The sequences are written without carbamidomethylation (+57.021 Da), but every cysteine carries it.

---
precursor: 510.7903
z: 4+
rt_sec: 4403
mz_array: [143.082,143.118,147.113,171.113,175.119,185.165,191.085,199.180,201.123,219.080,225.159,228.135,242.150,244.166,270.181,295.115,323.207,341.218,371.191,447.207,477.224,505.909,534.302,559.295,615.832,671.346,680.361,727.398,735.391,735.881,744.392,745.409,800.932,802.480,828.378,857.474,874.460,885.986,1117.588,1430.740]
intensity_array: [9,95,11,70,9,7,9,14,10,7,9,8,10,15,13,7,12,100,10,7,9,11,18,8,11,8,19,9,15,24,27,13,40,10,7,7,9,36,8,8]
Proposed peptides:
* VAVGIIQEIDKEEFKPPK [firm]
Mods: none | Calculated monoisotopic mass: 2039.1303 Da | Matched intensity: 74% | Backbone bonds with an ion: 11 of 17 | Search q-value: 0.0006 | Source protein: Elongation factor 1-alpha (GL50803_00112304, A8BVR3) | Taxon: Giardia intestinalis | Measured neutral mass: 2039.132 Da
Assigned peaks:
a2+ 143.118
y1+ 147.113
b2+ 171.113
int(AVG) 228.135
int(IQ) 242.150
y2+ 244.166
b3+ 270.181
y3-H2O+ 323.207
y3+ 341.218
int(IQE) 371.191
y9++ 559.295
y11++ 680.361
y12-H2O++ 735.391
y12-NH3++ 735.881
y12++ 744.392
y13++ 800.932
y14++ 857.474
y7+ 874.460
y15++ 885.986
y9+ 1117.588

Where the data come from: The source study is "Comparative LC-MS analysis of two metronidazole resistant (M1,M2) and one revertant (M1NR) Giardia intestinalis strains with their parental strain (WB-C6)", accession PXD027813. Derived from Giardia lamblia ATCC 50803. The sample: material: trophozoite cells; medium: TYI-S-33; strain: WB-C6; genotype: parental, metronidazole sensitive. The enzyme used for digestion was trypsin. Fragmentation by HCD; spectra measured on Q Exactive Plus.